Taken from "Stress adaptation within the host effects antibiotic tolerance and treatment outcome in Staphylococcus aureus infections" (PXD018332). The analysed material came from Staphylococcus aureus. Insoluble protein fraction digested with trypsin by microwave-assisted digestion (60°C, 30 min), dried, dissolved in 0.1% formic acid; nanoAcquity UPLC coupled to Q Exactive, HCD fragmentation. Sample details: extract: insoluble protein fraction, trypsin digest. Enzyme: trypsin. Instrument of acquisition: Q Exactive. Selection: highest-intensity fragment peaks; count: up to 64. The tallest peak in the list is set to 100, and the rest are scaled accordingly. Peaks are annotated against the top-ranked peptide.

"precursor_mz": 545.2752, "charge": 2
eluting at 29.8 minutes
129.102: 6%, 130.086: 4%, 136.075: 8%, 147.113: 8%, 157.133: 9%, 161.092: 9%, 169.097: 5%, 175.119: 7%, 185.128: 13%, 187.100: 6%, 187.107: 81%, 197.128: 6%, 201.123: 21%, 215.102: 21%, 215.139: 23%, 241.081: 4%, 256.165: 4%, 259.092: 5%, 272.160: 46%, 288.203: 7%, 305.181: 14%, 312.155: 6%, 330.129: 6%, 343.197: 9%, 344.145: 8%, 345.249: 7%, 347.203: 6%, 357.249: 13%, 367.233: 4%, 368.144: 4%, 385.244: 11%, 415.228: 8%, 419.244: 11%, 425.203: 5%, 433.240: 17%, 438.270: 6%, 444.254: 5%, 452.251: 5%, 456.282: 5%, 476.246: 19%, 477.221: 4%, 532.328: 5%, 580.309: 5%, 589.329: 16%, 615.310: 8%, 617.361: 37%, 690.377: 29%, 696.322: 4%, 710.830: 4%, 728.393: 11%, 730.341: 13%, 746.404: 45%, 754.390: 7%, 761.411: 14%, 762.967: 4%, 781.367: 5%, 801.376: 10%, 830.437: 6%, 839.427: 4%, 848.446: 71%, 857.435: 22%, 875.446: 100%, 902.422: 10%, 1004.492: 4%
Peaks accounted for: 129.102 y(1)-H2O+, 130.086 y(1)-NH3+, 147.113 y(1)+, 157.133 int. AL-CO, 185.128 int. AL, 187.107 a(2)+, 215.102 b(2)+, 241.081 int. EE-H2O, 259.092 int. EE, 305.181 y(3)+, 330.129 int. EEA, 344.145 b(3)+, 415.228 y(4)-H2O+, 433.240 y(4)+, 617.361 y(6)+, 728.393 y(7)-H2O+, 746.404 y(7)+, 857.435 y(8)-H2O+, 875.446 y(8)+
Call: DVEEALQGTK, 0.99
Calculated mass: 1088.5350 Da
Bonds covered: 6 of 9
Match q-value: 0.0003
Protein's organism: Staphylococcus aureus
Order not shown by the fragments: D1-V2, A5-L6, G8-T9
Further peaks fit a co-eluting peptide: EISATIETAR (2+, m/z 545.79): 175.119 y(1)+, 347.203 y(3)+, 476.246 y(4)+, 589.329 y(5)+, 690.377 y(6)+, 761.411 y(7)+, 848.446 y(8)+